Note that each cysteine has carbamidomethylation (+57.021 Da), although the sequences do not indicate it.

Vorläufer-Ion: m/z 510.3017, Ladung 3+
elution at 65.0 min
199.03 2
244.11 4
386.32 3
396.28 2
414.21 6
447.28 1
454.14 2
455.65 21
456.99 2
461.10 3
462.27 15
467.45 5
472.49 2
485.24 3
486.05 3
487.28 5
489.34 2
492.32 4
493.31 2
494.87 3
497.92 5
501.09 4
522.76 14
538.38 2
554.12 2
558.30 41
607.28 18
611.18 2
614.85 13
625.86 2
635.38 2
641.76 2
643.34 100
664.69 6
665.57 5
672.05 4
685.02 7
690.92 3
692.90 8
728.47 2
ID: SGVGLAAPQINISK[Label:13C(6)15N(2)]R[Label:13C(6)15N(4)]
Certainty: confident, 99%
PTMs: a heavy SILAC label on K14 and a heavy SILAC label on R15
Elemental formula: C53[13C]12H115N15[15N]6O20
Precursor error: -1.3 ppm
Observed mass: 1527.883 Da
Peaks accounted for:
244.11,b3
396.28,b5-H2O
414.21,b5
462.27,y13+++
485.24,b6
487.28,y8++
522.76,y9++
558.30,y10++
614.85,y11++
643.34,y12++
692.90,y13++

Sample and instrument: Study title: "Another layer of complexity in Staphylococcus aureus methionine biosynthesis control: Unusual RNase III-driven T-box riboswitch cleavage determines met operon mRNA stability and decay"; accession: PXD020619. The specimen is from Staphylococcus aureus subsp. aureus str. Newman. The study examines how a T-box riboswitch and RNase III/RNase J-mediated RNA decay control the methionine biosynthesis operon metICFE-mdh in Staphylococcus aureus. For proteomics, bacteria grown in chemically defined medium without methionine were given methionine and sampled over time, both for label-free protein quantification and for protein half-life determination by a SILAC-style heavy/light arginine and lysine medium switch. Digestion was done with trypsin. Fragmentation: CID. Fragment masses are of low resolution, good to about 0.5 m/z.